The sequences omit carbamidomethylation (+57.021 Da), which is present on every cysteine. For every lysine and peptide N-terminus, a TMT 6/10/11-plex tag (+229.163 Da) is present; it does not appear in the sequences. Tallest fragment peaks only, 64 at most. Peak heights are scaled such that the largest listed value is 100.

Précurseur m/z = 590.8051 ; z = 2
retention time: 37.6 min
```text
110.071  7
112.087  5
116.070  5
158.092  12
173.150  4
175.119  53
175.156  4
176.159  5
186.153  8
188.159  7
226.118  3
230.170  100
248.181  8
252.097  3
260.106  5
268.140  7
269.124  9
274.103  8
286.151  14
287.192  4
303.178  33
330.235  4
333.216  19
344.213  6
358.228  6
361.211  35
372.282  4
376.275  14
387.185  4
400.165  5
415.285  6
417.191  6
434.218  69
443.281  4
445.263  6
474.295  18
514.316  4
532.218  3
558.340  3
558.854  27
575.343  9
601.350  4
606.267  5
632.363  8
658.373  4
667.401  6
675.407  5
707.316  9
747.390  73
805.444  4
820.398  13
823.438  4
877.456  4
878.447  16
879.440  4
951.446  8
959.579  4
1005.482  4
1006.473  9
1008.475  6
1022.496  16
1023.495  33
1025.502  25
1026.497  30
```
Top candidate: MLTGDMQR (99%)
Modified residues: only the fixed ones
Calculated mass: 1179.5943 Da
Share of listed intensity explained: 59%
Bonds covered: 7 of 7
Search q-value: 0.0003
Source protein: Collagen alpha-3(VI) chain (Col6a3, E9PWQ3)
Measured neutral mass: 1179.596 Da
Termini: one end was not made by the enzyme
Assignments:
```text
110.071  7 ?
112.087  5 imm(R-NH3)
116.070  5 ?
158.092  12 y1-NH3
173.150  4 ?
175.119  53 y1
175.156  4 ?
176.159  5 ?
186.153  8 ?
188.159  7 ?
226.118  3 ?
230.170  100 whole tag
248.181  8 ?
252.097  3 ?
260.106  5 internal MQ
268.140  7 ?
269.124  9 ?
274.103  8 internal TGD
286.151  14 y2-NH3
287.192  4 ?
303.178  33 y2
330.235  4 ?
333.216  19 a1
344.213  6 ?
358.228  6 ?
361.211  35 b1
372.282  4 ?
376.275  14 ?
387.185  4 internal LTGD
400.165  5 ?
415.285  6 ?
417.191  6 y3-NH3
434.218  69 y3
443.281  4 ?
445.263  6 ?
474.295  18 b2
514.316  4 ?
532.218  3 y4-NH3
558.340  3 ?
558.854  27 ?
575.343  9 b3
601.350  4 ?
606.267  5 y5
632.363  8 b4
658.373  4 ?
667.401  6 ?
675.407  5 ?
707.316  9 y6
747.390  73 b5
805.444  4 ?
820.398  13 y7
823.438  4 ?
877.456  4 ?
878.447  16 ?
879.440  4 ?
951.446  8 ?
959.579  4 ?
1005.482  4 ?
1006.473  9 ?
1008.475  6 ?
1022.496  16 ?
1023.495  33 ?
1025.502  25 ?
1026.497  30 ?
```

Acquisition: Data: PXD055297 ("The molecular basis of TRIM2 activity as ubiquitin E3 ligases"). Species listed for the study: Homo sapiens and Mus musculus. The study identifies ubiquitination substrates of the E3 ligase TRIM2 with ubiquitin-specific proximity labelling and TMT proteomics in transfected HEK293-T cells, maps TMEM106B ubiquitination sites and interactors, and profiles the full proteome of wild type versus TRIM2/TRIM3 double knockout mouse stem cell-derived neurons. Sample details: method: TMT isobaric labelling, high pH reversed-phase fractionation, nanoLC-MS/MS DDA; fraction: fraction 11. The proteins had been digested by trypsin. Fragmentation mode: HCD.